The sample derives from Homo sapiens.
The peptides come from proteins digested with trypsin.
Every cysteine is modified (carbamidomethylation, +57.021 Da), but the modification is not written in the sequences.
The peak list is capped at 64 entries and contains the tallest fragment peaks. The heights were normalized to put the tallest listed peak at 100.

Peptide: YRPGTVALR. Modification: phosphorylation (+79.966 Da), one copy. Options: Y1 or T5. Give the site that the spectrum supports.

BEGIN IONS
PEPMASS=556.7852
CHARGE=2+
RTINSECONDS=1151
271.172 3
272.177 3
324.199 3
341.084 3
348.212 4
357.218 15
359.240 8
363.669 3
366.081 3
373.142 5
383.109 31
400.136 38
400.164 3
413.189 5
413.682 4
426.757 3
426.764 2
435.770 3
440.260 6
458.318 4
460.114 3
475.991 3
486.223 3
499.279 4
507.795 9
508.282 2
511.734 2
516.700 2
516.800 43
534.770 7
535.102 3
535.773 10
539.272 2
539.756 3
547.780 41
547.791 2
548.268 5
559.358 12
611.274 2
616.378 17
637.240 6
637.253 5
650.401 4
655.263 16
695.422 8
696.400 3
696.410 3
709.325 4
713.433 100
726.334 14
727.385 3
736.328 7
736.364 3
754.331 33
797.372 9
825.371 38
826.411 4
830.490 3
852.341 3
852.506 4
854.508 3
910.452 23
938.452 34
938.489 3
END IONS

Localization to Y1 is in line with b(2) at 400.136, y(6) at 616.378 and y(7) at 713.433; localization to T5 is not. Y1 bears the modification, and the peptide is Y(+79.97)RPGTVALR.

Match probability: 0.99
Peak identities:
y(2)-NH3 271.172
y(7)-H2O++ 348.212
y(7)++ 357.218
y(3) 359.240
b(2)-NH3 383.109
b(2) 400.136
b(7)++ 413.189
y(8)-NH3++ 426.757
y(4) 458.318
precursor-H3PO4++ 507.795
precursor-H2O++ 547.780
precursor-NH3++ 548.268
y(5) 559.358
y(6) 616.378
b(5)-H2O 637.253
b(5) 655.263
y(7)-H2O 695.422
y(7)-NH3 696.400
y(7) 713.433
a(6) 726.334
b(6)-H2O 736.328
b(6) 754.331
a(7) 797.372
b(7) 825.371
y(8)-NH3 852.506
a(8) 910.452
b(8) 938.452